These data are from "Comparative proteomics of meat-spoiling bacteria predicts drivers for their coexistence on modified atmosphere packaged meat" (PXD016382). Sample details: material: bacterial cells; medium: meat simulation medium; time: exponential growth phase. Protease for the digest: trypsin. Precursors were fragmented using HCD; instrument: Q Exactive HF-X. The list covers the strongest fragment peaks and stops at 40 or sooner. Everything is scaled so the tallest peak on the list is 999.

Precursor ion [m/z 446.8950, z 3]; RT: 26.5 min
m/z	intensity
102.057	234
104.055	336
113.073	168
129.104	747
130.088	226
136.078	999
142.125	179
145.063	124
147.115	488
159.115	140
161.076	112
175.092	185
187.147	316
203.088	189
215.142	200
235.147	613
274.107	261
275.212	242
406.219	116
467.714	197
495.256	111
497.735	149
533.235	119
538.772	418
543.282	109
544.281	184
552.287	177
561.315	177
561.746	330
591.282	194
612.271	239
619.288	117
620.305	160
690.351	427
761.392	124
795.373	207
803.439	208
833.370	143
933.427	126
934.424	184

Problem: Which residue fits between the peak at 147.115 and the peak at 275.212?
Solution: A difference of 128.097 is observed; it matches lysine (K), residue mass 128.095.

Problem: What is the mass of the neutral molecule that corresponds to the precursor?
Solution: In daltons, 1337.663, from (m/z − 1.00728) × 3.

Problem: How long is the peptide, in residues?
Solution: It has 12 residues.

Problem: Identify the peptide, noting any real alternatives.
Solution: VYSGELENGDKK
Confidence in the match: high, 99%

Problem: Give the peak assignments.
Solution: 147.12 = y1 | 275.21 = y2 | 690.35 = y6 | 803.44 = y7 | 495.26 = y9^2 | 538.77 = y10^2 | 620.31 = y11^2 | 129.10 = y1-H2O | 130.09 = y1-NH3 | 544.28 = y5-NH3 | 235.15 = a2 | 145.06 = internal SG | 274.11 = internal SGE | 102.06 = Imm-E | 136.08 = Imm-Y